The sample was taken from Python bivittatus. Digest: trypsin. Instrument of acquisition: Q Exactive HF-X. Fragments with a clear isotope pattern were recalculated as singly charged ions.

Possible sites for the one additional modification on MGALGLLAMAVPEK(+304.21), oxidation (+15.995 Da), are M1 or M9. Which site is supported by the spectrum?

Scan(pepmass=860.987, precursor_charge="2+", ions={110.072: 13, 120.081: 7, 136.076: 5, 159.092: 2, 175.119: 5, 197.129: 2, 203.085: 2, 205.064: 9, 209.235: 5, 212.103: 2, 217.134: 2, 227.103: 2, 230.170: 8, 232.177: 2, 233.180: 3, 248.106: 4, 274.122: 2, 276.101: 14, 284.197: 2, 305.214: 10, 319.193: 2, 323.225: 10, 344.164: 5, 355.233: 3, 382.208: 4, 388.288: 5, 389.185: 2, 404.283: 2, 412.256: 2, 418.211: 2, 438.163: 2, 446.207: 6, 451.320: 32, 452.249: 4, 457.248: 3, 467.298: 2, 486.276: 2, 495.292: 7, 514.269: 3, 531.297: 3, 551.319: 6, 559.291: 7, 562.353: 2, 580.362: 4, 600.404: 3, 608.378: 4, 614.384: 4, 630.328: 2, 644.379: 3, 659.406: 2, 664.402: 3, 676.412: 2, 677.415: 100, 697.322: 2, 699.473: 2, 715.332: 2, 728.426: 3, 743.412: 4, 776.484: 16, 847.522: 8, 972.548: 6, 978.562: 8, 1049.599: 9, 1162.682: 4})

M1 is the modified position, so the peptide reads M(+15.99)GALGLLAMAVPEK(+304.21). With the modification on M1 there is a fit to b2 at 205.064, b3 at 276.101 and y7 at 1049.599; with it on M9 there is not.

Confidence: secure, 99%
Marked peaks: internal VP (197.129) | internal AM (203.085) | b2 (205.064) | b3-CH4SO (212.103) | internal PE (227.103) | a3 (248.106) | internal AMA (274.122) | b3 (276.101) | internal LGL (284.197) | whole tag (305.214) | internal ALGL (355.233) | b5-CH4SO (382.208) | b4 (389.185) | a5 (418.211) | b5 (446.207) | y1 (451.320) | b6-CH4SO (495.292) | a6 (531.297) | b6 (559.291) | y2-H2O (562.353) | y2 (580.362) | b7-CH4SO (608.378) | y3-H2O (659.406) | y3 (677.415) | b8 (743.412) | y4 (776.484) | y5 (847.522) | y6 (978.562) | y7 (1049.599) | y8 (1162.682)